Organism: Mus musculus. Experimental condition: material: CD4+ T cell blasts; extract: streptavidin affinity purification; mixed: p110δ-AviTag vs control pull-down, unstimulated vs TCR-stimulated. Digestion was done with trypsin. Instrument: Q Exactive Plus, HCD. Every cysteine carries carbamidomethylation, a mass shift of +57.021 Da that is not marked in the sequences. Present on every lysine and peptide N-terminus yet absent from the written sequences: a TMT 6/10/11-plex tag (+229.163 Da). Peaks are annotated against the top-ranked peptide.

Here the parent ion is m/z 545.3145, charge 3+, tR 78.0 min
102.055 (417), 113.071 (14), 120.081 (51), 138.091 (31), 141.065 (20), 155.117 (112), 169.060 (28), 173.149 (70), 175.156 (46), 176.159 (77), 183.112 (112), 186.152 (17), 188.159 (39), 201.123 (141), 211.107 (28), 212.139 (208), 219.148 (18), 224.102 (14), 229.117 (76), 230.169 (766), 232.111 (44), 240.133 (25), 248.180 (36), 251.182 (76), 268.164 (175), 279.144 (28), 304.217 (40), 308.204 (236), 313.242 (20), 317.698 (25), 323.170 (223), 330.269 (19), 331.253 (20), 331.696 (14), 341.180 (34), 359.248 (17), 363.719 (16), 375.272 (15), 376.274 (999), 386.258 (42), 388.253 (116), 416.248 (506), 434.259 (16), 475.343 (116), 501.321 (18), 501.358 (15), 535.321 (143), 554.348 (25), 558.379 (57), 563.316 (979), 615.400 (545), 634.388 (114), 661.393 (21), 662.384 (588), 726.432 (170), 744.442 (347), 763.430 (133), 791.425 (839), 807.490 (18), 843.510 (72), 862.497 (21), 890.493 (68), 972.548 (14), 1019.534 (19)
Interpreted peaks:
y1 376.274
y2 475.343
y3 558.379
y4 615.400
y4++ 308.204
y5 744.442
y6 843.510
y7 972.548
b1 416.248
b2 563.316
b3 662.384
b4 791.425
b5 890.493
b6 1019.534
y1-NH3 359.248
y5-H2O 726.432
y5-H2O++ 363.719
a1 388.253
a2 535.321
a3 634.388
a4 763.430
a5 862.497
GT[Dehydrated]-CO internal 113.071
GT[Dehydrated] internal 141.065
T[Dehydrated]V-CO internal 155.117
T[Dehydrated]V internal 183.112
VE-CO internal 201.123
VE-H2O internal 211.107
VE internal 229.117
GT[Dehydrated]V internal 240.133
E immonium 102.055
F immonium 120.081
tag ion 230.169
Proposed peptide: WFVEVEGT[Dehydrated]VK
P(correct): 90%
Calculated mass: 1632.9281 Da | Mass error: -3.9 ppm | Share of listed intensity explained: 84% | Protein match: Acetyl-CoA carboxylase 1 (Acaca, Q5SWU9) | Neutral mass: 1632.922 Da